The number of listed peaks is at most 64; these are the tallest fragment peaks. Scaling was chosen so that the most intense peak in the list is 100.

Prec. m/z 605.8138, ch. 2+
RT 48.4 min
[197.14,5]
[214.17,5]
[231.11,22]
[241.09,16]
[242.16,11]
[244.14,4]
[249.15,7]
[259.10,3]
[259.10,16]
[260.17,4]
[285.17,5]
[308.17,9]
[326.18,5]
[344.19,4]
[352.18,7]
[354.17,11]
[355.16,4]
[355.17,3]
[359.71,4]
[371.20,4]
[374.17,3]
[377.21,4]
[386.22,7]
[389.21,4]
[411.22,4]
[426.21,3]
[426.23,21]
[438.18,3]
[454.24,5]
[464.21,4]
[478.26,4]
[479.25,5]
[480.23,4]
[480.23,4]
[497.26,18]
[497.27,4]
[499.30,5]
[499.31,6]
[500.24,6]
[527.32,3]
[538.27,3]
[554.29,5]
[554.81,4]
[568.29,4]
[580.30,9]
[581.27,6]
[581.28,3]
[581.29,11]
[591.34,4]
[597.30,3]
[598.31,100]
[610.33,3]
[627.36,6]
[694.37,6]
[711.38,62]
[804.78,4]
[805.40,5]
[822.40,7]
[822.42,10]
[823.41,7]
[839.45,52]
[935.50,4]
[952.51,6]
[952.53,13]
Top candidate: EELQITAGRHG
Confidence in the match: 99%
PTMs: none
Formula: C50H83N17O18
Theoretical neutral mass: 1209.6102 Da
Precursor mass error: +2.4 ppm
Share of listed intensity explained: 55%
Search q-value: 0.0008
Termini: one end was not made by the enzyme
Fragment annotation:
ion	m/z
b2	259.10
y3-NH3	352.18
y8-H2O^2	411.22
y4	426.23
y5-NH3	480.23
y5	497.26
b4	500.24
b10^2	568.29
y6-H2O	580.30
y6-NH3	581.28
p-NH3^2	597.30
y6	598.31
y7-NH3	694.37
y7	711.38
y8-NH3	822.42
y8	839.45
y9-NH3	935.50
y9	952.53

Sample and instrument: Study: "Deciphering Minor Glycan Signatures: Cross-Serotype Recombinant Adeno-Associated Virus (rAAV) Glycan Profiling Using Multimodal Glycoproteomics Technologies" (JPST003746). Experimental condition: organism: adeno-associated virus (recombinant vector); strain: AAV serotype 5; material: purified recombinant AAV vector preparation. Proteolysis was carried out with Asp-N. The experiment used timsTOF fleX MALDI-2 as its mass spectrometer.